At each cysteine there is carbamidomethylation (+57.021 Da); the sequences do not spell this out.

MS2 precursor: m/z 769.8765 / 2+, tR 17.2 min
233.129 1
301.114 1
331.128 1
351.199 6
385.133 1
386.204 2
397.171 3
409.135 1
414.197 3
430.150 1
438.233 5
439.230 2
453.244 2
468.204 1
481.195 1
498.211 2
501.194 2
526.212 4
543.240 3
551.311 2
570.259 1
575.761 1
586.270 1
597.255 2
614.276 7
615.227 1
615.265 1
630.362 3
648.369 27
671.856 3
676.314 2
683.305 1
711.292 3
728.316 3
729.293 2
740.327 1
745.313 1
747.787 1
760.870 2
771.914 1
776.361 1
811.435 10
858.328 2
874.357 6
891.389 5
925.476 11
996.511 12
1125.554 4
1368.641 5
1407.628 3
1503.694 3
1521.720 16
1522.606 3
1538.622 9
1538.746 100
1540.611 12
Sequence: LGNEEANYPLSFGK
Reliability: firm, 99%
Alternatives: -
Mods: none
Theoretical neutral mass: 1537.7413 Da
Precursor mass error: -1.8 ppm
Matched intensity: 74%
Observed mass: 1537.738 Da
Marked peaks: GNE internal 301.11, y3+ 351.20, a4+ 386.20, b4-NH3+ 397.17, b4+ 414.20, y4+ 438.23, b5-NH3+ 526.21, b5+ 543.24, y5+ 551.31, b6-NH3+ 597.26, b6+ 614.28, y6-H2O+ 630.36, y6+ 648.37, y12-NH3++ 676.31, b7-NH3+ 711.29, b7+ 728.32, prec-H2O++ 760.87, y7+ 811.44, b8-NH3+ 874.36, b8+ 891.39, y8+ 925.48, y9+ 996.51, y10+ 1125.55, y12+ 1368.64, prec+ 1538.75

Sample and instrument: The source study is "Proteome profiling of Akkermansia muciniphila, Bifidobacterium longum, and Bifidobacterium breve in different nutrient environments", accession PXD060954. Organism of origin: Akkermansia muciniphila ATCC BAA-835. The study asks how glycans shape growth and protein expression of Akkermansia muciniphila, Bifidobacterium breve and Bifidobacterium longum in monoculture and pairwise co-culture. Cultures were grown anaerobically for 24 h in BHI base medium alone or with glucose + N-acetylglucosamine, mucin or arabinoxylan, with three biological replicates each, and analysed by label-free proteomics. Sample details: strain: ATCC BAA-835; treatment: monoculture; medium: BHI base medium; material: cell pellet; time: 24 h. Peptides were produced with trypsin as the protease. Acquisition was done on timsTOF Pro.